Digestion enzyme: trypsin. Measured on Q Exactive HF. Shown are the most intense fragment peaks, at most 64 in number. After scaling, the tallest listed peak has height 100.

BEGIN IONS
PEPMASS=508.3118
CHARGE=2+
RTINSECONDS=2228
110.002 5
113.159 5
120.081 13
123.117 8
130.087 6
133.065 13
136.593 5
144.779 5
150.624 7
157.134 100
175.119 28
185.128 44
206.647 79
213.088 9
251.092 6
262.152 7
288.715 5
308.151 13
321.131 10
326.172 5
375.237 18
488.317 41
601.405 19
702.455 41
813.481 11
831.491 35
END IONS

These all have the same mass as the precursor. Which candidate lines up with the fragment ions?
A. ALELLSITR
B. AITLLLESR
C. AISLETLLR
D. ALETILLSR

The answer is D.

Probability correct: 0.99
Labelled peaks:
m/z 157.134: a2
m/z 175.119: y1
m/z 185.128: b2
m/z 262.152: y2
m/z 375.237: y3
m/z 488.317: y4
m/z 601.405: y5
m/z 702.455: y6
m/z 813.481: y7-H2O
m/z 831.491: y7